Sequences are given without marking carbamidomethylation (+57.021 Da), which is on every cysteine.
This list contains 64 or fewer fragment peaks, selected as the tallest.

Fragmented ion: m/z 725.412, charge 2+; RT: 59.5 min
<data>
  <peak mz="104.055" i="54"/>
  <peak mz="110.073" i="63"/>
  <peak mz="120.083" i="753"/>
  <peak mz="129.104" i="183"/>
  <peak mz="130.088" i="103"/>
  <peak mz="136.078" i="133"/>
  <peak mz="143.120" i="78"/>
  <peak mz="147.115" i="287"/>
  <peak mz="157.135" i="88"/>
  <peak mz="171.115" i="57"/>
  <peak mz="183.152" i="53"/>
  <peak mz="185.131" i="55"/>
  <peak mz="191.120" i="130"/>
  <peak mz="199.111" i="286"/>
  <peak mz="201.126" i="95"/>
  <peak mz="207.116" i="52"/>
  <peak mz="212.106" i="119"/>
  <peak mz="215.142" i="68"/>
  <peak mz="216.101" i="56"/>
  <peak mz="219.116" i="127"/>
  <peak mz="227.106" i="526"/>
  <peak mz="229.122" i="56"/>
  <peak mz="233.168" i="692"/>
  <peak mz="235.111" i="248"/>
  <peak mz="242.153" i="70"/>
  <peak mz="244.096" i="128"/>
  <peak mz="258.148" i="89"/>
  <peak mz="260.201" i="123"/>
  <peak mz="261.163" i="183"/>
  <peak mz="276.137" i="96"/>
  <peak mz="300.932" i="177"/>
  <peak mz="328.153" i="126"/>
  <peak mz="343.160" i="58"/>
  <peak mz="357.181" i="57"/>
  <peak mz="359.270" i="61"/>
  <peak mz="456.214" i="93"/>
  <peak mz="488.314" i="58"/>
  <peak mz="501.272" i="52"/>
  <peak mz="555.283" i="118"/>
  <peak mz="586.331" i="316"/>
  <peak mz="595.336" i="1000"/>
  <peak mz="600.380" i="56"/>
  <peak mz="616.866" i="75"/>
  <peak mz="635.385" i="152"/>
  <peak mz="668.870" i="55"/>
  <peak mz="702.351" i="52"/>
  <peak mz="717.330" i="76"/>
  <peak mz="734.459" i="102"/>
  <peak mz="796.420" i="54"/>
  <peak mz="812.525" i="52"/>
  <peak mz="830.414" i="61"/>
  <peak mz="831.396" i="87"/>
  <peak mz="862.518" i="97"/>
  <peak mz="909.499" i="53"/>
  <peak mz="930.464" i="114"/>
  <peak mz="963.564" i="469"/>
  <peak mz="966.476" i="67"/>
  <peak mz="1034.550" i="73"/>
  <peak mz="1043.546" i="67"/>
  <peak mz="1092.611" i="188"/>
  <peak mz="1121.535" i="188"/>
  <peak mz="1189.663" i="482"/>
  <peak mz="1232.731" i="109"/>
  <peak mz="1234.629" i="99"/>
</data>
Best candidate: LFPETQVFEVIK
Posterior probability: 0.99
PTMs: none; Elemental formula: C70H108N14O19; Calculated mass: 1448.7915 Da; Explained intensity: 67%; Bond coverage: 11 of 11; Protein's organism: Brochothrix thermosphacta; Observed mass: 1448.809 Da; Stretches of unproven order: none
Peaks accounted for: Imm-F at 120.083 | y1-H2O at 129.104 | y1-NH3 at 130.088 | y1 at 147.115 | internal PE-CO at 199.111 | internal EV-CO at 201.126 | internal PE at 227.106 | internal EV at 229.122 | a2 at 233.168 | y2 at 260.201 | b2 at 261.163 | internal PET at 328.153 | y3 at 359.270 | internal PETQ at 456.214 | y4 at 488.314 | internal PETQV at 555.283 | y10-H2O++ at 586.331 | y10++ at 595.336 | y5 at 635.385 | y11++ at 668.870 | internal PETQVF at 702.351 | y6 at 734.459 | y7 at 862.518 | y8 at 963.564 | y9 at 1092.611 | y10 at 1189.663

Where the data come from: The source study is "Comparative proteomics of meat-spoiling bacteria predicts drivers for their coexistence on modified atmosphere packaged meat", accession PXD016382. Five meat-spoiling bacteria (Brochothrix thermosphacta and four lactic acid bacteria of the genera Carnobacterium and Leuconostoc) were grown in a meat simulation medium under constant aeration with air, 100% N2, 30% CO2/70% O2 or 30% CO2/70% N2. The study asks how oxygen and carbon dioxide reshape each species' proteome, using label-free quantitative proteomics of exponential-phase cells from triplicate cultures. Sample conditions: material: bacterial cells; medium: meat simulation medium; time: exponential growth phase. Protease: trypsin. Acquisition details: instrument Q Exactive HF-X, fragmentation HCD.